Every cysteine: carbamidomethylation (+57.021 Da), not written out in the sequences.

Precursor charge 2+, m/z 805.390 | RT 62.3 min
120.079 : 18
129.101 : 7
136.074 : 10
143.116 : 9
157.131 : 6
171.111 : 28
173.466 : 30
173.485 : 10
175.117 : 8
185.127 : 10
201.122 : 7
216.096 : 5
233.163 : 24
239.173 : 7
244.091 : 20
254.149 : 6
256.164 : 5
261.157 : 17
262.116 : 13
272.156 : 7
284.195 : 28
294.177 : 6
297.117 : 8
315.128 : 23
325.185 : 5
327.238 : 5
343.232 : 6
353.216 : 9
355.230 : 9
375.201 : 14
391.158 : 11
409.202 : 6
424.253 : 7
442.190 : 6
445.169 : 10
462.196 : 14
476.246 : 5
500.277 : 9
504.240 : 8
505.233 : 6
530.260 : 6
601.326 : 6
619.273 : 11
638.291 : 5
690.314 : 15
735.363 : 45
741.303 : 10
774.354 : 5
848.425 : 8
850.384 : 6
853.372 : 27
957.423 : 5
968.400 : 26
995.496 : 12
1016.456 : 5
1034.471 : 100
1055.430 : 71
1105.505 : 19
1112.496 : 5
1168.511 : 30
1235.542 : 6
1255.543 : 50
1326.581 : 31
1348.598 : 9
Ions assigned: y1+ = 175.117, y4+ = 505.233, y5+ = 619.273, y6+ = 690.314, y7+ = 853.372, y8+ = 968.400, y9+ = 1055.430, y10+ = 1168.511, y11+ = 1255.543, y12+ = 1326.581, b2+ = 171.111, b3+ = 284.195, b4+ = 355.230, b5-H2O+ = 424.253, a2+ = 143.116, a4+ = 327.238, internal LAS-H2O = 254.149, internal ALA = 256.164, internal LAS = 272.156, imm Y = 136.074
Best candidate: VALASLSDYANNSER
Estimated probability: 90%
Chemical formula: C67H108N20O26
Theoretical neutral mass: 1608.7744 Da
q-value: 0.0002
Protein: Interferon-induced protein with tetratricopeptide repeats 1 (H4Q32_011002, A0ABQ8LV83)
Protein positions: 599-613
Species: Labeo rohita
Measured neutral mass: 1608.765 Da
Probable co-eluting peptide: IFNEAPSDPTQDFK (2+), giving b2+ = 261.157, y2+ = 294.177, b3+ = 375.201, y3+ = 409.202, b4+ = 504.240, y6+ = 735.363, y7+ = 850.384, y9+ = 1034.471, y10+ = 1105.505

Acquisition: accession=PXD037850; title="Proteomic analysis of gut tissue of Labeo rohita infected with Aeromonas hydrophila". The sample under study is from Labeo rohita. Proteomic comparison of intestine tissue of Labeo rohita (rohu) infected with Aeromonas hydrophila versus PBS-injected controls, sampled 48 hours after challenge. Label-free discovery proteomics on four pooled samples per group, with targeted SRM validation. Sample details: material: intestine tissue; treatment: vehicle (PBS injection); time: 48 hours post infection. Digestion of the proteins employed trypsin. The instrument in this experiment was Orbitrap Fusion; ions were fragmented by HCD.